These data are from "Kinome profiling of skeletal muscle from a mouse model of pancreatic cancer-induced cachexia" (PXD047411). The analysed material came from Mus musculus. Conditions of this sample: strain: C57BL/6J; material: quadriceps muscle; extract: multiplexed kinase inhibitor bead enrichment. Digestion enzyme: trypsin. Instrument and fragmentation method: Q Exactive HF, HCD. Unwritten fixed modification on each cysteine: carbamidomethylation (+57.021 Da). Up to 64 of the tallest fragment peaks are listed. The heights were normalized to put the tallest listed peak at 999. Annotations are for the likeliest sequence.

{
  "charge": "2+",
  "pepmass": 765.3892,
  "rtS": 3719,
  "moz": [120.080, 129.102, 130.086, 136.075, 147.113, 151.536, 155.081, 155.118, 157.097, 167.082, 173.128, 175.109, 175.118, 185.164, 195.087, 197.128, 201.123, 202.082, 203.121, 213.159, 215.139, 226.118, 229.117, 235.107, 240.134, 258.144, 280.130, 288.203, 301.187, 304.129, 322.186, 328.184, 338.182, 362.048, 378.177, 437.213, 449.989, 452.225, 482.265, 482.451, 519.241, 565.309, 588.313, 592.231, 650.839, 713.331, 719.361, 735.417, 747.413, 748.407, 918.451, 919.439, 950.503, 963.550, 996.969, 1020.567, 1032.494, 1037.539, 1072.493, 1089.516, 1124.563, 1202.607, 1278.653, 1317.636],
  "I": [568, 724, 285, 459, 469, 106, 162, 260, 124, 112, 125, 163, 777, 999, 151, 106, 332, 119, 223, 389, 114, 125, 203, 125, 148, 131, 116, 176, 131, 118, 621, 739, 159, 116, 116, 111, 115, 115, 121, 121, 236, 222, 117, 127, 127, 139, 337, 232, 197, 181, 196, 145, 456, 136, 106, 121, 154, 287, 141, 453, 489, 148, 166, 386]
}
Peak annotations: 147.113 is y1; 519.241 is y4; 719.361 is y6; 918.451 is y8; 1032.494 is y9; 1089.516 is y10; 1202.607 is y11; 1317.636 is y12; 213.159 is b2; 328.184 is b3; 129.102 is y1-H2O; 130.086 is y1-NH3; 258.144 is y2-H2O; 1072.493 is y10-NH3; 185.164 is a2
Candidates, best first:
1) VIDLGNAQSLDQEK (prob. 0.99)
Modified residues: none; Calculated monoisotopic mass: 1528.7733 Da; Bonds covered: 8 of 13; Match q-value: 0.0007; Residues the ladder does not order: V1-I2, A7-Q8, S9-L10, D11-E13